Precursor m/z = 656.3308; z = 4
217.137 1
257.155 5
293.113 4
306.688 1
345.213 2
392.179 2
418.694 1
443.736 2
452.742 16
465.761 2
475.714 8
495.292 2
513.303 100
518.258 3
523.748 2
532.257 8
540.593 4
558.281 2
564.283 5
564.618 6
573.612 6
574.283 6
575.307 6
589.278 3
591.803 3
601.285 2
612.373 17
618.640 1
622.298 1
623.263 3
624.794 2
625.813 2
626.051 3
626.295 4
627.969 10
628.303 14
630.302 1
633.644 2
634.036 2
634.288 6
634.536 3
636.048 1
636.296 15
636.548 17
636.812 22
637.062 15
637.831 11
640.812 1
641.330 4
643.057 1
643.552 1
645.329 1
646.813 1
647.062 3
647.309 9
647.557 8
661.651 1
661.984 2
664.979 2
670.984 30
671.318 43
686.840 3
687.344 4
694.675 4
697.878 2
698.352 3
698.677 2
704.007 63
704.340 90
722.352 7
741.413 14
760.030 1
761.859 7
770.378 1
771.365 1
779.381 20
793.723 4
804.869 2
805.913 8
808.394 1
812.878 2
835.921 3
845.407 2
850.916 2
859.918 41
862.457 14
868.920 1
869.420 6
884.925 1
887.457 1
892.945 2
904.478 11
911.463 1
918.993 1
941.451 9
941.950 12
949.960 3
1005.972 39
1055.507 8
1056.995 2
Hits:
1) VFGLHSVSRGM(ox)YDGPVYEVPATPK - probable, 90%
Modified residues: oxidation on M11
Calculated mass: 2621.2948 Da
Bond coverage: 9 of 23
Protein's organism: Mus musculus
Precursor neutral mass: 2621.294 Da
Residues whose order the peaks leave open: V1-V7, S8-G14, P20-A21, P23-K24
Explained peaks: {"513.30": "y5", "704.34": "b19+++ isotope", "704.01": "b19+++", "671.32": "b18+++ isotope", "859.92": "b16++", "1005.97": "b18++", "670.98": "b18+++", "612.37": "y6", "452.74": "y8++", "628.30": "y17+++", "741.41": "y7", "941.95": "y17++", "904.48": "y8", "627.97": "b17+++", "941.45": "b17++", "1055.51": "b19++", "761.86": "b14++", "573.61": "b16+++", "257.16": "y5++", "293.11": "internal YE", "793.72": "b22+++", "540.59": "b15+++", "850.92": "b16-H2O++", "495.29": "y5-H2O", "443.74": "y8-H2O++", "345.21": "y3", "392.18": "internal VYE", "306.69": "y6++", "760.03": "b21+++", "887.46": "y8-NH3"}

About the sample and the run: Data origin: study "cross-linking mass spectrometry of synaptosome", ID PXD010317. The sample is from Mus musculus. Digest: trypsin. How were the spectra acquired? On LTQ Orbitrap Elite, using CID.